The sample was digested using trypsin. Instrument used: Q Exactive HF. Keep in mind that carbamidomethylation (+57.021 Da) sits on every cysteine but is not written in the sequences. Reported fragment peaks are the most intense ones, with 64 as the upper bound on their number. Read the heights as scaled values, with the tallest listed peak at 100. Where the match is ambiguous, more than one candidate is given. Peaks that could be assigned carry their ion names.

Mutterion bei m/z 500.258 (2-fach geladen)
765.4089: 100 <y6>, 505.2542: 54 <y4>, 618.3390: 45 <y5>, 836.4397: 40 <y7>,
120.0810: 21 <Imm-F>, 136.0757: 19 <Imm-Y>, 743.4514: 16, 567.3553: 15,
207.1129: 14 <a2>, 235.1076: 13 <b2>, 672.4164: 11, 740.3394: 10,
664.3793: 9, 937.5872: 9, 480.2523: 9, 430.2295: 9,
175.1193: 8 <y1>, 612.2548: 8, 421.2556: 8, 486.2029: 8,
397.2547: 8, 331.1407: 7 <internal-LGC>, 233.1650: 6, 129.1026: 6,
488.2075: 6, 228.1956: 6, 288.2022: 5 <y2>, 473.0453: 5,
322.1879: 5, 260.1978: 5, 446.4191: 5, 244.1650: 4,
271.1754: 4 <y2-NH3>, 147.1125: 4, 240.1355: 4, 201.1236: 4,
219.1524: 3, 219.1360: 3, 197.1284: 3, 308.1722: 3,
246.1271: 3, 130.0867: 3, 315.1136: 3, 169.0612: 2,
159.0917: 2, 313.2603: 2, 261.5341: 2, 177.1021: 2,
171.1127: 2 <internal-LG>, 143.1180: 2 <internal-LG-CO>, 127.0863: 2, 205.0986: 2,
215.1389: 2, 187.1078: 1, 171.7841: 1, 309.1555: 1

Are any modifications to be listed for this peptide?
None.

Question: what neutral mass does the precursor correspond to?
998.501 Da, which is the difference m/z − 1.00728 multiplied by 2.

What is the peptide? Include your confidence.
YAFLGCLR
Confidence: 99%

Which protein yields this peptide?
NADH-ubiquinone oxidoreductase chain 1 (ND1, P11658), residues 123 to 130 (not unique: other genes encoding it, 1).

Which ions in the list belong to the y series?
y1, y2, y4, y5, y6 and y7.

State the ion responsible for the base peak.
You are looking at y6 at m/z 765.4089, which corresponds to the last 6 residues (FLGCLR), charge 1+.

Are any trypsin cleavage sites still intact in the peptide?
None were missed.